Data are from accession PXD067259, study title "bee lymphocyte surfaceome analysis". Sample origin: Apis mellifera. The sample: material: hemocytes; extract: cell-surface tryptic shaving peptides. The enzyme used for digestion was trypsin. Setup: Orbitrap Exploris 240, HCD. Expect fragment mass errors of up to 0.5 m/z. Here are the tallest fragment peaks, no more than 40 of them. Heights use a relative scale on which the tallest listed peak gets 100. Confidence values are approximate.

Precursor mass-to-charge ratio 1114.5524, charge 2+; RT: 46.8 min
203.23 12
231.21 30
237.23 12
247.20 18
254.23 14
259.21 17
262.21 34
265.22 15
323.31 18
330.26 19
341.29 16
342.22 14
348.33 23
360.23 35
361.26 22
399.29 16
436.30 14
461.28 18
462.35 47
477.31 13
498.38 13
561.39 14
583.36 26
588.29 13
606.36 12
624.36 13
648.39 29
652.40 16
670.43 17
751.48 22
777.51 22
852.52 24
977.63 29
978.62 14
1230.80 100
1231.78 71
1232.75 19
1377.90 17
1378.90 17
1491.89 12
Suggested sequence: YTTEELNFPGVSIESVTVDK
Chance of being right: 0.99
Mass error: +0.3 ppm
Share of listed intensity explained: 59%
Cleavages seen: 12 of 19
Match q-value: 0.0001
Organism: Apis mellifera
Order taken from the database: Y1-T2, T3-E5, P9-V11, S12-I13, D19-K20
Matched peaks: 262.21 y2, 361.26 y3, 462.35 y4, 561.39 y5, 648.39 y6, 777.51 y7, 977.63 y9, 1230.80 y12, 1377.90 y13, 1491.89 y14, 265.22 b2, 624.36 b5, 247.20 b2-H2O, 348.33 b3-H2O, 477.31 b4-H2O, 606.36 b5-H2O, 237.23 a2, 978.62 y9 isotope, 1231.78 y12 isotope, 1378.90 y13 isotope